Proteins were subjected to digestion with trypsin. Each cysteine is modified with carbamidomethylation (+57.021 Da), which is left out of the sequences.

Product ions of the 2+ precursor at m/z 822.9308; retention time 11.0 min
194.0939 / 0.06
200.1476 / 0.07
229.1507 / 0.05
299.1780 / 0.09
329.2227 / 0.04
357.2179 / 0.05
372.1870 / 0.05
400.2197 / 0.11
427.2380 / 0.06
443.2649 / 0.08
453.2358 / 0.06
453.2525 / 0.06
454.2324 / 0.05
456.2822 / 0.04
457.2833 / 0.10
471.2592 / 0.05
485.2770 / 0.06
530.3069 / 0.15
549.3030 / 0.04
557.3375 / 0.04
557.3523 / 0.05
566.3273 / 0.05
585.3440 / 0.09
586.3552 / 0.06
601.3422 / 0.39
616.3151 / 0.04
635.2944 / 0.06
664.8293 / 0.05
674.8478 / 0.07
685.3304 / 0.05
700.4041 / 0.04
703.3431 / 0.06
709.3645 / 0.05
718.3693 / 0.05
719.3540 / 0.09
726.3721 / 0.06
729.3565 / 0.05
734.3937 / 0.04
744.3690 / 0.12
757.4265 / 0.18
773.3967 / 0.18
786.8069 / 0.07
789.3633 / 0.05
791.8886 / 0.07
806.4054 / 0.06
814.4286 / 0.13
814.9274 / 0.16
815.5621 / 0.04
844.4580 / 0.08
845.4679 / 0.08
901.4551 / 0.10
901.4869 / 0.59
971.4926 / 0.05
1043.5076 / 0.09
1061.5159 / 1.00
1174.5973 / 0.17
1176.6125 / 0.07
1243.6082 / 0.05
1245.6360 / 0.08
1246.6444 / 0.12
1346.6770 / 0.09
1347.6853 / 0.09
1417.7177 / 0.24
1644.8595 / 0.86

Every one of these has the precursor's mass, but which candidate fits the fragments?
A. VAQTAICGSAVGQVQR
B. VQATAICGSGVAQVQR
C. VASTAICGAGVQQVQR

VQATAICGSGVAQVQR, labeled B. Ion matches (b and y): 13 for A, 17 for B and 5 for C.

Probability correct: 99%
Labelled peaks:
372.19	QATA internal
400.22	b4
453.25	b5-H2O
454.23	b5-NH3
471.26	b5
530.31	y4
566.33	b6-H2O
601.34	y5
700.40	y6
709.36	y14²⁺
744.37	b7
757.43	y7
773.40	y15²⁺
844.46	y8
845.47	y8 M+1
901.49	y9
1043.51	y10-H2O
1061.52	y10
1174.60	y11
1243.61	b13
1245.64	y12
1246.64	y12 M+1
1346.68	y13
1347.69	y13 M+1
1417.72	y14